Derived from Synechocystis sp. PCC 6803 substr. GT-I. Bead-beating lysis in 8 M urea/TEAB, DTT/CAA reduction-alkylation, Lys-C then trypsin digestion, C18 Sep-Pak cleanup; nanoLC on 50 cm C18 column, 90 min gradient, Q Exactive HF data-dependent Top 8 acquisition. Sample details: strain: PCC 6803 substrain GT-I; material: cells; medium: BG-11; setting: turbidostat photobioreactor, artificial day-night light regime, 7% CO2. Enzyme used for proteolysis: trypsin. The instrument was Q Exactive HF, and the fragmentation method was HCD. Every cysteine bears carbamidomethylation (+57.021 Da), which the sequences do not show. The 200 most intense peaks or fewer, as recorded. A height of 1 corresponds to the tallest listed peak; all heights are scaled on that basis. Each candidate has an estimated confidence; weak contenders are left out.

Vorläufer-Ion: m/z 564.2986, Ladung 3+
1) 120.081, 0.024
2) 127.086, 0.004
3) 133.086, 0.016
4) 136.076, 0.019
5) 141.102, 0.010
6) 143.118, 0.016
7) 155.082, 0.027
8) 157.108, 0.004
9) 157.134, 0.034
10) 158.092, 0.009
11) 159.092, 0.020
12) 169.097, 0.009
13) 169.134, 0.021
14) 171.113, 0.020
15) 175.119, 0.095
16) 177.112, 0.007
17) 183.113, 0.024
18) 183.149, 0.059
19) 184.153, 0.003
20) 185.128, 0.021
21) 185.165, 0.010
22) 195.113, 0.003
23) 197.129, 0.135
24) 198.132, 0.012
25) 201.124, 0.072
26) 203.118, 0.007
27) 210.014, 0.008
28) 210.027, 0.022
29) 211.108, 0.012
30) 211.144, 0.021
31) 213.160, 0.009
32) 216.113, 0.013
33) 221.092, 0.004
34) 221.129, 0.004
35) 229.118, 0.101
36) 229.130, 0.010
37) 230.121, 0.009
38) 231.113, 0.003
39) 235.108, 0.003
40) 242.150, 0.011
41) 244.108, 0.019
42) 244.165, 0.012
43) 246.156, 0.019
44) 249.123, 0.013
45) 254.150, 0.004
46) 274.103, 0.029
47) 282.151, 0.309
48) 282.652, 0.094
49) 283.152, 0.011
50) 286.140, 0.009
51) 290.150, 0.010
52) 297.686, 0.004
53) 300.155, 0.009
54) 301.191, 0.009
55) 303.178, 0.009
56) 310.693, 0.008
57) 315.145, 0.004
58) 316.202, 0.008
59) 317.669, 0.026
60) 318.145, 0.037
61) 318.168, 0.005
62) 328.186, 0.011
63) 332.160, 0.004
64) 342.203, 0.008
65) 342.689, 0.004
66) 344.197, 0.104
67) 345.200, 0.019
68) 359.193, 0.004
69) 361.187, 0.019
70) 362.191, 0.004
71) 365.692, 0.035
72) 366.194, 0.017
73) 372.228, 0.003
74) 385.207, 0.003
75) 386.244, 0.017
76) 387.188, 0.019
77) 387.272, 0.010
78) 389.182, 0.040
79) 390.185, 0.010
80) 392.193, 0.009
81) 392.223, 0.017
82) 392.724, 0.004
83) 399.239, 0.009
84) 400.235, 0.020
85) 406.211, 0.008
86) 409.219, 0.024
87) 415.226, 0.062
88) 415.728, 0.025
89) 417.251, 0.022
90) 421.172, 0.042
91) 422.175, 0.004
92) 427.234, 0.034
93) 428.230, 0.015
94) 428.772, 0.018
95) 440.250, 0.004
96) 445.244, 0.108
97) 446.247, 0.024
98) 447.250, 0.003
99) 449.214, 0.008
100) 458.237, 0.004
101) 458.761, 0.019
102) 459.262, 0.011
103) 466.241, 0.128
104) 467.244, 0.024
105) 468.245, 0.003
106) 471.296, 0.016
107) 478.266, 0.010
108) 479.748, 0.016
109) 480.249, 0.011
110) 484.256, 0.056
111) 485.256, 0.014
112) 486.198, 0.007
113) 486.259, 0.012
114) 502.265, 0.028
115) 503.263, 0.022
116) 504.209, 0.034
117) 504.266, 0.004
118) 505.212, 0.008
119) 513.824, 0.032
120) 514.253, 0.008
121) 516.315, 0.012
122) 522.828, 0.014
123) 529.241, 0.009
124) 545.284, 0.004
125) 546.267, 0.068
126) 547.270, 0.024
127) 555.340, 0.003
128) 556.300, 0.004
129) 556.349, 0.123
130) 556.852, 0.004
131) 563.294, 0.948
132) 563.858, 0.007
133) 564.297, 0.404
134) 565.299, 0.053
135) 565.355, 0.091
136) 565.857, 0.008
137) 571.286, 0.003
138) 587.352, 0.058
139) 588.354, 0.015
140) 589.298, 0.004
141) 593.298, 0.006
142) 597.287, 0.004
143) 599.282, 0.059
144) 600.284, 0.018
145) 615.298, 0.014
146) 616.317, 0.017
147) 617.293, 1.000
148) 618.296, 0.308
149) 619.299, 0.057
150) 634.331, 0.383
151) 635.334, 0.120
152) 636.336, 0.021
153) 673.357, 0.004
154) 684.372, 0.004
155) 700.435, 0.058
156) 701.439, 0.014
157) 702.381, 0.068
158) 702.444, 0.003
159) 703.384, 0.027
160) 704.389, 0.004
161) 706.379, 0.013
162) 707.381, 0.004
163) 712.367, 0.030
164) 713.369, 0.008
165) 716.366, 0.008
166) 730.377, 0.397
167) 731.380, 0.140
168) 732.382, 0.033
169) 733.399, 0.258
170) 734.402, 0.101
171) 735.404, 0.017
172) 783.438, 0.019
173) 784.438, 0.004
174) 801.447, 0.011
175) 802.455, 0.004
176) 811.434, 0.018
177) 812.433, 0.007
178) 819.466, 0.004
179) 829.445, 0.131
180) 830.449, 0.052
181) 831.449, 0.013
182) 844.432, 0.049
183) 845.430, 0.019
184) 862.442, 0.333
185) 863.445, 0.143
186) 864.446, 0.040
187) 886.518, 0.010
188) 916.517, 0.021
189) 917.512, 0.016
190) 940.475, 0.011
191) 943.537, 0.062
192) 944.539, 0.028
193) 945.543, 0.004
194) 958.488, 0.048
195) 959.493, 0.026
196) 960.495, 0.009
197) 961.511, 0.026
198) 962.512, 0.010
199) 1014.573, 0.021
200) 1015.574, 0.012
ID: [+26.0157]-LGFTGDLVEVAPGYAR (0.85)
Modifications: an acetaldehyde adduct on the N-terminus
Explained intensity: 71%
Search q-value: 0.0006
Protein's organism: Synechocystis sp.
Measured neutral mass: 1689.874 Da
Assigned peaks: F immonium at 120.081 | internal-PG-CO at 127.086 | Y immonium at 136.076 | internal-AP-CO at 141.102 | internal-VA-CO at 143.118 | internal-PG at 155.082 | y1-H2O+ at 157.108 | y1-NH3+ at 158.092 | internal-AP at 169.097 | a2+ at 169.134 | internal-VA at 171.113 | y1+ at 175.119 | internal-LV-CO at 185.165 | b2+ at 197.129 | b2+ iso1 at 198.132 | internal-DL-CO at 201.124 | internal-LV at 213.160 | internal-GY at 221.092 | internal-FT-CO at 221.129 | internal-DL at 229.118 | y2-NH3+ at 229.130 | internal-DL iso1 at 230.121 | internal-FT-H2O at 231.113 | internal-YA at 235.108 | y2+ at 246.156 | internal-FT at 249.123 | internal-TGD at 274.103 | y5++ at 282.151 | y5++ iso1 at 282.652 | y5++ iso2 at 283.152 | internal-GDL at 286.140 | internal-EVA at 300.155 | a3+ at 316.202 | y6++ at 317.669 | internal-PGY at 318.145 | y6++ iso1 at 318.168 | internal-DLV at 328.186 | internal-LVE at 342.203 | b3+ at 344.197 | b3+ iso1 at 345.200 | internal-GDLV at 385.207 | internal-TGDL at 387.188 | internal-APGY at 389.182 | internal-APGY iso1 at 390.185 | y3-NH3+ at 392.193 | y3+ at 409.219 | a4+ at 417.251 | internal-FTGD at 421.172 | internal-FTGD iso1 at 422.175 | b4-H2O+ at 427.234 | b4+ at 445.244 | b4+ iso1 at 446.247 | b4+ iso2 at 447.250 | y4-NH3+ at 449.214 | y4+ at 466.241 | y4+ iso1 at 467.244 | y4+ iso2 at 468.245 | b5-H2O+ at 484.256 | b5-H2O+ iso1 at 485.256 | b5+ at 502.265 | y5-NH3+ at 546.267 | y5-NH3+ iso1 at 547.270 | p+++ at 564.297 | a6+ at 589.298 | b6-H2O+ at 599.282 | b6-H2O+ iso1 at 600.284 | b6+ at 617.293 | b6+ iso1 at 618.296 | b6+ iso2 at 619.299 | y6+ at 634.331 | y6+ iso1 at 635.334 | y6+ iso2 at 636.336 | a7+ at 702.381 | a7+ iso1 at 703.384 | a7+ iso2 at 704.389 | b7-H2O+ at 712.367 | b7-H2O+ iso1 at 713.369 | y7-NH3+ at 716.366 | b7+ at 730.377 | b7+ iso1 at 731.380 | b7+ iso2 at 732.382 | y7+ at 733.399 | y7+ iso1 at 734.402 | y7+ iso2 at 735.404 | a8+ at 801.447 | a8+ iso1 at 802.455 | b8-H2O+ at 811.434 | b8-H2O+ iso1 at 812.433 | b8+ at 829.445 | b8+ iso1 at 830.449 | b8+ iso2 at 831.449 | y8-H2O+ at 844.432 | y8-H2O+ iso1 at 845.430 | y8+ at 862.442 | y8+ iso1 at 863.445 | y8+ iso2 at 864.446 | b9-H2O+ at 940.475 | b9+ at 958.488 | b9+ iso1 at 959.493 | b9+ iso2 at 960.495 | y9+ at 961.511 | y9+ iso1 at 962.512